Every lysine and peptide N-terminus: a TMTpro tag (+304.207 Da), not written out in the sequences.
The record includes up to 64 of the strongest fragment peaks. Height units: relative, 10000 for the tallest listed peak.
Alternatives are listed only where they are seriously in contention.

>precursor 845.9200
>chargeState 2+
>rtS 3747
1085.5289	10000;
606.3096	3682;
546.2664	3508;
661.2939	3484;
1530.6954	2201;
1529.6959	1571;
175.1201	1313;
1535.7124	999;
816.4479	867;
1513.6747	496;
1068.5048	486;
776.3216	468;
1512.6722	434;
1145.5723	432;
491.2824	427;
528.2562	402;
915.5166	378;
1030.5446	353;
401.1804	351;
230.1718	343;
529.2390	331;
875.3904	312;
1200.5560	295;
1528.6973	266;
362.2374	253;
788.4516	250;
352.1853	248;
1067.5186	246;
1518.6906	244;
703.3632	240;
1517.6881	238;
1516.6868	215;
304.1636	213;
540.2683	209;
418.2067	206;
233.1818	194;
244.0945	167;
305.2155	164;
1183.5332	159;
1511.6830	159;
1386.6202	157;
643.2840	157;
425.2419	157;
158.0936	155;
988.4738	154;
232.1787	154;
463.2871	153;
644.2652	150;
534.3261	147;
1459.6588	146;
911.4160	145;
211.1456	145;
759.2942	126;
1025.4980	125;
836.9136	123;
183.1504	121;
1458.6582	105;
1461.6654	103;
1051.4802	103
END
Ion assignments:
158.0936,y1-NH3+
175.1201,y1+
183.1504,int PL-CO
211.1456,int PL
244.0945,int DQ
304.1636,y2+
305.2155,tag ion
362.2374,b1+
401.1804,y3-NH3+
418.2067,y3+
425.2419,int DPLV
463.2871,a2+
491.2824,b2+
528.2562,y4-H2O+
529.2390,y4-NH3+
540.2683,int PLVDD
546.2664,y4+
606.3096,b3+
643.2840,y5-H2O+
644.2652,y5-NH3+
661.2939,y5+
703.3632,b4+
759.2942,y6-NH3+
776.3216,y6+
788.4516,a5+
816.4479,b5+
836.9136,precursor-H2O++
875.3904,y7+
915.5166,b6+
988.4738,y8+
1030.5446,b7+
1067.5186,y9-H2O+
1068.5048,y9-NH3+
1085.5289,y9+
1145.5723,b8+
1183.5332,y10-NH3+
1200.5560,y10+
Interpretation: GEDPLVDDQNER
Chance of being right: 99%
Mods: only the fixed ones; Formula: C63[13C]7H112N18[15N]2O28; Precursor error: +7.3 ppm; Backbone bonds with an ion: 11 of 11; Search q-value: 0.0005; Protein match: SLIT-ROBO Rho GTPase-activating protein 3 (Srgap3, Q812A2); Protein positions: 560-571; Residues whose order the peaks leave open: none

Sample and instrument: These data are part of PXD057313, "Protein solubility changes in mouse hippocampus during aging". Taxonomy: Mus musculus. Experimental condition: run type: fraction series; material: hippocampus; fraction: 9. Proteins were subjected to digestion with trypsin. Acquisition: HCD on Orbitrap Exploris 480.